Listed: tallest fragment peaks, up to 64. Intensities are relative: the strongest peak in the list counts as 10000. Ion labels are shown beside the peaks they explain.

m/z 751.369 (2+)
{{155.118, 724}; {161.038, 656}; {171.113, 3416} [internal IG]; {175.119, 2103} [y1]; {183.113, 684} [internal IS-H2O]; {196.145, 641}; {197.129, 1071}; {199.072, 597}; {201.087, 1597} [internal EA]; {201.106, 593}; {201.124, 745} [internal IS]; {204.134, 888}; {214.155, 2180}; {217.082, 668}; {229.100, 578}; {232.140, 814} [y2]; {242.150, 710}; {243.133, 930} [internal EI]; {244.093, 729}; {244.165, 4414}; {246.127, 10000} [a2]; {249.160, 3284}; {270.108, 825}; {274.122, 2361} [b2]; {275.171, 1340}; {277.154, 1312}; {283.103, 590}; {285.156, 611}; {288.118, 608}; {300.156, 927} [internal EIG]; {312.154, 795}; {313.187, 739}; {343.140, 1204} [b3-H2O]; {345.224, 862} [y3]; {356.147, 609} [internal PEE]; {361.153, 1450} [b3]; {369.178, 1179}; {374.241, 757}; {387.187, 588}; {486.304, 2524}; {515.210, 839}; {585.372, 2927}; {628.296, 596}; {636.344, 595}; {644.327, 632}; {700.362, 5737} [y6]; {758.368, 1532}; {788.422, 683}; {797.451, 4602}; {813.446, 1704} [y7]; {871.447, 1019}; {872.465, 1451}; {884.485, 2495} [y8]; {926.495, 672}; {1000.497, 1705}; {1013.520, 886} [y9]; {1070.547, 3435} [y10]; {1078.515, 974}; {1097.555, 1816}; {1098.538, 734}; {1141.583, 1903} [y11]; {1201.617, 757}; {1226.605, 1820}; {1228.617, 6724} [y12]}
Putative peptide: C(+57.02)ISAGEALPEEIGR - near certain
Mods: carbamidomethylation on C1
Molecular formula: C62H104N18O23S
Matched intensity: 49%
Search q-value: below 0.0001
Measured neutral mass: 1500.723 Da
Order taken from the database: C1-I2, P9-E11

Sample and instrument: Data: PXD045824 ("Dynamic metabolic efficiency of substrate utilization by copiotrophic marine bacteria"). Species in the dataset: Alteromonas macleodii and Ruegeria pomeroyi DSS-3. Two copiotrophic marine bacteria, Ruegeria pomeroyi DSS-3 and Alteromonas macleodii MIT1002, were grown in batch culture on glucose, acetate, or both at equal carbon equivalents. Growth, uptake, respiration and gene and protein expression were followed through the growth cycle to understand determinants of bacterial growth and carbon use efficiency. Proteomes of biological triplicates were measured by label-free LC-MS/MS. Sample conditions: strain: DSS-3; material: cells; medium: glucose + acetate. The digest was prepared with trypsin. The instrument was Orbitrap Fusion.